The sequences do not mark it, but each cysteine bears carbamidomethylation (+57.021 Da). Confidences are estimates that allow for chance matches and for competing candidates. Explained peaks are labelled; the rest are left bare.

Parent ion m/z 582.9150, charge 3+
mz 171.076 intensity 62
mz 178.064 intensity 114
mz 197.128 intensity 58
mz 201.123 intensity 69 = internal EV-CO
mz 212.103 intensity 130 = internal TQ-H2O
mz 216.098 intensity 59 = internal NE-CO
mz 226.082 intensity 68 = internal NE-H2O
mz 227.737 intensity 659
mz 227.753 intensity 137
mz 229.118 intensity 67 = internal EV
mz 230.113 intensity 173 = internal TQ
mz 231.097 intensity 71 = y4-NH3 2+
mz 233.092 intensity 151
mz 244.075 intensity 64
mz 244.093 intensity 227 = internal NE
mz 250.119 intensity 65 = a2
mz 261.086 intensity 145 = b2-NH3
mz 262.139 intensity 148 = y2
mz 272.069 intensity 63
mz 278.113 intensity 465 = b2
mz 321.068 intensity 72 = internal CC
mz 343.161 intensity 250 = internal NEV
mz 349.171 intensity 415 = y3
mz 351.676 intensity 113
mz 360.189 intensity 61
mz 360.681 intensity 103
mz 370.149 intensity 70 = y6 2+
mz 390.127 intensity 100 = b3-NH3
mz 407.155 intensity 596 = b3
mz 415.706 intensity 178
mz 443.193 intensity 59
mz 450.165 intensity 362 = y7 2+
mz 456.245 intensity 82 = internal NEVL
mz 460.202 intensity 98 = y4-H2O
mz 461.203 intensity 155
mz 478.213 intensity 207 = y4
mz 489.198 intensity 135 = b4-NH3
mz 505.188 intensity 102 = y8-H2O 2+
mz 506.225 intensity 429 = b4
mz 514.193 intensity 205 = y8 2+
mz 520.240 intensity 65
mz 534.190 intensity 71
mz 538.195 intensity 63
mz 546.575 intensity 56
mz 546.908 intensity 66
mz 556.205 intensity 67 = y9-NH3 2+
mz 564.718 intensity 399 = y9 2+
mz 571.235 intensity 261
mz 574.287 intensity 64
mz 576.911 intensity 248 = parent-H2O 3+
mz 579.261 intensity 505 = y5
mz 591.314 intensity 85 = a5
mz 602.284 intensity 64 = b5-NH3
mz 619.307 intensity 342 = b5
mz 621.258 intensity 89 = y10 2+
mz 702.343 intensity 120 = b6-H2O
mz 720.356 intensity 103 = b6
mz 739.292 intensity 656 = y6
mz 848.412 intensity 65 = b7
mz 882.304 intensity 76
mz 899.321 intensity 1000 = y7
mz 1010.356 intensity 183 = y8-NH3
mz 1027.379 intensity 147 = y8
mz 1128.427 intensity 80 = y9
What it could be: {"YNEVLTQCCTESDK": "almost certain"}
Modified residues: only the fixed ones; Molecular formula: C70H111N19O29S2; Intensity explained: 77%; Backbone bonds with an ion: 11 of 13; Measured neutral mass: 1745.723 Da; Residues the ladder does not order: Y1-N2, D13-K14

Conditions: enzyme=trypsin. Dissociation method: HCD.